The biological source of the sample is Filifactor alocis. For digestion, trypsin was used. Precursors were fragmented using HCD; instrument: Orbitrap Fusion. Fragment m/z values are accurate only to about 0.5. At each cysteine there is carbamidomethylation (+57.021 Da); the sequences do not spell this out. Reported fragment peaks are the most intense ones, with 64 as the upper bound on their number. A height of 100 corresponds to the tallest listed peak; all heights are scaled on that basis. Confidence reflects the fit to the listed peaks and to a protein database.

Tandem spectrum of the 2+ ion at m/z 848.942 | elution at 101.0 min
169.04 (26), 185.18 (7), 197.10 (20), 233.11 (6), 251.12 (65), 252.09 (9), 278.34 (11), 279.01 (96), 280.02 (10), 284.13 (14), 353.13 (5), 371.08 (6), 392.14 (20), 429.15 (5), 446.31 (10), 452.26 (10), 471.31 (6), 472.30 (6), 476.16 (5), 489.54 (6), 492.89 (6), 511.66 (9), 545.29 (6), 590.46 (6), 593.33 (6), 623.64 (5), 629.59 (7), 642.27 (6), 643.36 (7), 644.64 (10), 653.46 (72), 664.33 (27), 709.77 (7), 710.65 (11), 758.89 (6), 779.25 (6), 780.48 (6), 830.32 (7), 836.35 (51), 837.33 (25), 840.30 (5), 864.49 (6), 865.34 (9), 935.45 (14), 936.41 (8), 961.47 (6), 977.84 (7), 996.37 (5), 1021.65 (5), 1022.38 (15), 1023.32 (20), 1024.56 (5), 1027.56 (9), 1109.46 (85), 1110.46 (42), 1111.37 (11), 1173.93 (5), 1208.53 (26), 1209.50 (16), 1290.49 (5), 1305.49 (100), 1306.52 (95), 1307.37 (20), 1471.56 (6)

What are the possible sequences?
1. MFIPVSSVGDAFGLTR (99%)

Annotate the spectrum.
251.12 a2, 279.01 b2, 371.08 y3-H2O, 392.14 b3, 429.15 y4-NH3, 446.31 y4, 471.31 b4-H2O, 511.66 y10++, 593.33 y5, 653.46 y13++, 664.33 y6, 709.77 y14++, 779.25 y7, 836.35 y8, 837.33 y8 isotope, 935.45 y9, 936.41 y9 isotope, 1022.38 y10, 1109.46 y11, 1110.46 y11 isotope, 1208.53 y12, 1209.50 y12 isotope, 1290.49 b13-H2O, 1305.49 y13, 1306.52 y13 isotope

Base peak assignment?
Ion: y13. m/z: 1305.49. Corresponds to the last 13 residues (PVSSVGDAFGLTR), charge 1+.

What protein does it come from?
Copper amine oxidase domain protein (HMPREF0389_01225, D6GSY8), residues 674 to 689.

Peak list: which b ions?
b2 and b3.

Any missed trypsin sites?
Zero.